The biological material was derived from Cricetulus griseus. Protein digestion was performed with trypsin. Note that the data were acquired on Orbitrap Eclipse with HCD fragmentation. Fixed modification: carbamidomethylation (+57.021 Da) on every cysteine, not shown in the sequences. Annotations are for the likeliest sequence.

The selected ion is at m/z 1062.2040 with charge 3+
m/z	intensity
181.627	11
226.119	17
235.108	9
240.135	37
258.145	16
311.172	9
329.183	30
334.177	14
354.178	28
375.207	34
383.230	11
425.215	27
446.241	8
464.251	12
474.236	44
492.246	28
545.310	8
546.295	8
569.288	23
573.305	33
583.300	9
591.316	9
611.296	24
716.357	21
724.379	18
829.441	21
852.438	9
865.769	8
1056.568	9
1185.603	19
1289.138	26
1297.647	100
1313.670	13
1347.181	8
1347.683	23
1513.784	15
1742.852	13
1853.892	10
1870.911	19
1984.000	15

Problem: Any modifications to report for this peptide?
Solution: No, there is none to report.

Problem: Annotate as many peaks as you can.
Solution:
| m/z | ion |
|---|---|
| 375.207 | y3 +PMK |
| 569.288 | y5 +GH |
| 716.357 | y6 +F |
| 829.441 | y7 +L |
| 1056.568 | y9 +NI |
| 1185.603 | y10 +E |
| 1313.670 | y11 +Q |
| 1513.784 | y13 +SL |
| 1742.852 | y15 +ND |
| 1870.911 | y16 +Q |
| 1984.000 | y17 +I |
| 1297.647 | y22 2+ |
| 1347.181 | y23 2+ +V |
| 258.145 | b3 +GTV |
| 329.183 | b4 +A |
| 492.246 | b5 +Y |
| 591.316 | b6 +V |
| 1289.138 | y22-NH3 2+ |
| 240.135 | b3-H2O |
| 311.172 | b4-H2O |
| 474.236 | b5-H2O |
| 573.305 | b6-H2O |
| 464.251 | a5 |
| 226.119 | internal-PQ |
| 235.108 | internal-AY |
| 334.177 | internal-VAY |
| 354.178 | internal-PQQ |
| 425.215 | internal-PQQA |
| 611.296 | internal-PQQAW |
| 724.379 | internal-PQQAWI |
| 1347.683 | y23 2+ iso1 |

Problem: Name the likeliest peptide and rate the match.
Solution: GTVAYVPQQAWIQNDSLQENILFGHPMK (secure, 99%)

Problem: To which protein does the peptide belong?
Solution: Multidrug resistance-associated protein 1 (Abcc1, A0A9J7EZT7), residues 734 to 761; number of other genes with the same peptide: 1.

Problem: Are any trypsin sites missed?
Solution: No, none.